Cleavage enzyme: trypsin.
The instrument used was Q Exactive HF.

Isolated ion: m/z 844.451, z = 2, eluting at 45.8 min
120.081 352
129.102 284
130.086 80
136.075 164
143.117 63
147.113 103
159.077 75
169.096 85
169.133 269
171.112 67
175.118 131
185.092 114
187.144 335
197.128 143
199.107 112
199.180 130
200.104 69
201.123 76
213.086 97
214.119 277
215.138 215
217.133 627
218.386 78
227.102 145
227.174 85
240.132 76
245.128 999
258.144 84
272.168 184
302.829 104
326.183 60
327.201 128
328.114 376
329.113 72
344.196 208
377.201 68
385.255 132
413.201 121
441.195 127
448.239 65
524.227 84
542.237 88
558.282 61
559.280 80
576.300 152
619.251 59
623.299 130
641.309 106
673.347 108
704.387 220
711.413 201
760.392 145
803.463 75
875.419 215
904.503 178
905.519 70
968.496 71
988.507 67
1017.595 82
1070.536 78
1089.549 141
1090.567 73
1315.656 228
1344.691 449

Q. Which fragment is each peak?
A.
ion	m/z
imm(F)	120.081
y1-H2O	129.102
y1-NH3	130.086
y1	147.113
a2	217.133
b2	245.128
y2-H2O	258.144
b3-H2O	326.183
internal PDD	328.114
b3	344.196
y3	377.201
internal PDDI	441.195
y4	448.239
y5-H2O	558.282
y5-NH3	559.280
y5	576.300
internal PDDITV	641.309
y6	704.387
y7	803.463
y8	904.503
y9	1017.595
y12	1344.691

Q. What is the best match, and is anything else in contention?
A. FPVPDDITVKQATEK
Assignment confidence: confident, 99%
Runners-up: none

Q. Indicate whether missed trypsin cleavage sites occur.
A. Missed sites: 1, after K10.